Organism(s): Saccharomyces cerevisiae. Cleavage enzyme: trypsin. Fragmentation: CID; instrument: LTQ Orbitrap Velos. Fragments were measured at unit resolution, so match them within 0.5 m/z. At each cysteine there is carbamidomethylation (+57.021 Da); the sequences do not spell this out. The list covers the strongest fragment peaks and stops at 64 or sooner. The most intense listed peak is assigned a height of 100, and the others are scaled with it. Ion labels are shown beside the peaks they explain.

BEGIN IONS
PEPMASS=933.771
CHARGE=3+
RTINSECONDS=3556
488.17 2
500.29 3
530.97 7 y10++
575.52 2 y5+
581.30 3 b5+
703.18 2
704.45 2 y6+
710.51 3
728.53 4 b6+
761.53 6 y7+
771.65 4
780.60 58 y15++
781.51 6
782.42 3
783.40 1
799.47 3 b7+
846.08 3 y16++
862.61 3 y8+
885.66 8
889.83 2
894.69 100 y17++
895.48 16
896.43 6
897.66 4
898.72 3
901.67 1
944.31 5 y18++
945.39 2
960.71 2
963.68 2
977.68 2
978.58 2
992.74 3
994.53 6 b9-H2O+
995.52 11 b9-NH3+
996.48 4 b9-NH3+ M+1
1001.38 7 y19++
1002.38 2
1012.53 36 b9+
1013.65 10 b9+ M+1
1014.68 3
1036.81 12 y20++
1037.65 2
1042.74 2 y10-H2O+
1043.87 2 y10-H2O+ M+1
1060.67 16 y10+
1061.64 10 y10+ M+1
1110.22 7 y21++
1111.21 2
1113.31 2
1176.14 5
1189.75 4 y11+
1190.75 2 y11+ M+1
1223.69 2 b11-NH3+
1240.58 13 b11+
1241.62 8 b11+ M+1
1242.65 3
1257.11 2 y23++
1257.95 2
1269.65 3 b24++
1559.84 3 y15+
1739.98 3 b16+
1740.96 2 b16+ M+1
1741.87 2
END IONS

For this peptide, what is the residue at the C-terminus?
That is arginine (R).

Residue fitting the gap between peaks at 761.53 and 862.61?
The residue mass of threonine (T) is 101.05, which matches the gap of 101.08.

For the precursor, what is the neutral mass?
2798.291 Da, the result of (m/z minus 1.00728) times 3.

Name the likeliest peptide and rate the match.
1) NTAYMFANVPMPGSEEPTTGESLISR | confident, 99%